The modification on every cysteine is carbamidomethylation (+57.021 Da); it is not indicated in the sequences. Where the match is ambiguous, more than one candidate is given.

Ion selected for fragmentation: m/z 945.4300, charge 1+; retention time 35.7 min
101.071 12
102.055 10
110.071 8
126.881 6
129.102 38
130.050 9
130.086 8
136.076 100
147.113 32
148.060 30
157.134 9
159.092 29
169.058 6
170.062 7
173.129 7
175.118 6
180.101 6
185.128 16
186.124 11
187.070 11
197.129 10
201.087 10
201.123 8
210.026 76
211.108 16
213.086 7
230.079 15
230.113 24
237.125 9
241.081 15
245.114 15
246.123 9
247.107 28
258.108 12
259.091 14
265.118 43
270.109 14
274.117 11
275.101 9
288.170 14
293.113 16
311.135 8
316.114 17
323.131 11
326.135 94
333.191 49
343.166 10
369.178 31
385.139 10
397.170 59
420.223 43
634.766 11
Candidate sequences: {"(pyro)-QVDAESWK": 0.99}
Modifications: cyclisation to pyroglutamate on the N-terminus
Formula: C42H60N10O15
Calculated monoisotopic mass: 944.4240 Da
Precursor mass error: -1.3 ppm
Intensity explained: 40%
Bonds covered: 6 of 7
Protein: Threonine--tRNA ligase 1, cytoplasmic (Tars1, Q9D0R2)
Position in protein: 91-98
Organism: Mus musculus
Order taken from the database: Q1-V2
Fragment ions: {"immonium Q": 101.071, "immonium E": 102.055, "y1-H2O": 129.102, "y1": 147.113, "immonium W": 159.092, "b2": 211.108, "internal-DAE": 316.114, "b3": 326.135, "y2": 333.191, "a4": 369.178, "b4": 397.170, "y3": 420.223}

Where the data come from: Source organism: Mus musculus. The study asks whether obesity and type 2 diabetes-like metabolic conditions increase glycation, glycoxidation and carbonylation of proteins in antigen presenting cells. Dendritic cells were isolated from leptin-deficient Ob/Ob mice and age-matched C57BL/6 controls in biological triplicates, and label-free bottom-up proteomics mapped redox-mediated post-translational modifications. Peptides were generated by digestion with trypsin. The mass spectrometer was Q Exactive HF.